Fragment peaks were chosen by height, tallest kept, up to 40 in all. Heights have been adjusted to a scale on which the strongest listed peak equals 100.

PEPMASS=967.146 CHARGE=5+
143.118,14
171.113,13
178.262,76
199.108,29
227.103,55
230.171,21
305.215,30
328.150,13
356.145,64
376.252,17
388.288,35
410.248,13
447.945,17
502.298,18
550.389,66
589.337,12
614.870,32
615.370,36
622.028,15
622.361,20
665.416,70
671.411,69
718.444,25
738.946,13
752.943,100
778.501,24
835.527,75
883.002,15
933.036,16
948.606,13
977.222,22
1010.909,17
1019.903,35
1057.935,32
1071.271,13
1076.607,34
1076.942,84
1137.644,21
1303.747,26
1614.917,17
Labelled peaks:
y2 +K(+304.21)V: 550.39
y3 +D: 665.42
y4 +L: 778.50
y5 +G: 835.53
y6 +L: 948.61
y9 +PEE: 1303.75
b1 +(+304.21)-A: 376.25
b6++: 614.87
b6+++: 410.25
b7++ +I: 671.41
b7+++: 447.95
b8++ +Y: 752.94
b8+++: 502.30
b10++ +PY: 883.00
b11+++ +V: 622.03
b21+++: 1019.90
b23+++ +LG: 1076.61
int LG-CO: 143.12
int LG: 171.11
int PT: 199.11
int PE: 227.10
int TPE: 328.15
int PEE: 356.15
int GLDK(+304.21): 718.44
tag ion: 305.22
b6++ isotope: 615.37
b11+++ isotope: 622.36
b23+++ isotope: 1076.94
Possible sequences:
#1 (+304.21)-AGPHK(+304.21)EIYPYVIQELRPTLNELGISTPEELGLDK(+304.21)V (good, 90%)
Modified residues: a TMTpro tag on the N-terminus, a TMTpro tag on K5 and a TMTpro tag on K34 | Elemental formula: C202[13C]21H359N47[15N]6O64 | Theoretical neutral mass: 4830.6993 Da | Source protein: Cytochrome c oxidase subunit 5A, mitochondrial (Cox5a, P12787) | Measured neutral mass: 4830.694 Da | Stretches of unproven order: G2-E6, P9-Y10, I12-E21, L22-G23, I24-T26, P27-E29, K34-V35

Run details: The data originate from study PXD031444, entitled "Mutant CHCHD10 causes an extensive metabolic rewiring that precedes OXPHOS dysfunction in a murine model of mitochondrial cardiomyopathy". The origin of the sample is Mus musculus. The protease used was trypsin. Spectra were acquired by HCD fragmentation; the instrument was Orbitrap Fusion Lumos.